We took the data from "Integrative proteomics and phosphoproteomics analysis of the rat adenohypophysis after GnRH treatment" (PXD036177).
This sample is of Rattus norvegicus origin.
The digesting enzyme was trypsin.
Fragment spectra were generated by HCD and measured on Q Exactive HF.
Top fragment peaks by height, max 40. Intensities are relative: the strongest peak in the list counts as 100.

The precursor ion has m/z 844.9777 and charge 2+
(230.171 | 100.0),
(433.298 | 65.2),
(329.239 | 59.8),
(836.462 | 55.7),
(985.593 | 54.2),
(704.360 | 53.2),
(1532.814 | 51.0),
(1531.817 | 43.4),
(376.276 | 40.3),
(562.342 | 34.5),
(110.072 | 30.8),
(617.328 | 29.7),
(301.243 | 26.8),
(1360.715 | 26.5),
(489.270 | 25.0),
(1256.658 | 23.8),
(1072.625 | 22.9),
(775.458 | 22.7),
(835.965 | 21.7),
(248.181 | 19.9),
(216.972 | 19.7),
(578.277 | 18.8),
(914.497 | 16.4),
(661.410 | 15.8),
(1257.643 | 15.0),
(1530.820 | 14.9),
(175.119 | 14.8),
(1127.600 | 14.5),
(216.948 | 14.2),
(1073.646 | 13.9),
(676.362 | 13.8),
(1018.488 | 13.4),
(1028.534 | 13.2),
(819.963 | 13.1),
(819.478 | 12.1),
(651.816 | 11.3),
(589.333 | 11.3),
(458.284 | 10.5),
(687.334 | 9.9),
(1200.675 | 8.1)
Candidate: (tmt)-VC(cam)QSPINVEGK(tmt) [0.99]
Mods: a TMT 6/10/11-plex tag on the N-terminus, carbamidomethylation on C2 and a TMT 6/10/11-plex tag on K11
Precursor error: +4.5 ppm
Matched intensity: 71%
Backbone bonds with an ion: 9 of 10
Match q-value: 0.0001
Source protein: Type 1 phosphatidylinositol 4,5-bisphosphate 4-phosphatase (Pip4p1, Q5PPM8)
Species: Rattus norvegicus
Assigned peaks:
- intact tag, 230.171
- a_1, 301.243
- b_1, 329.239
- y_1, 376.276
- y_2, 433.298
- b_2, 489.270
- y_3, 562.342
- a_3, 589.333
- b_3, 617.328
- y_4, 661.410
- a_4, 676.362
- b_4-NH3, 687.334
- b_4, 704.360
- y_5, 775.458
- prec-H2O 2+, 835.965
- prec-NH3 2+, 836.462
- b_6, 914.497
- y_7, 985.593
- b_7, 1028.534
- y_8, 1072.625
- b_8, 1127.600
- y_9, 1200.675
- b_9, 1256.658
- y_10, 1360.715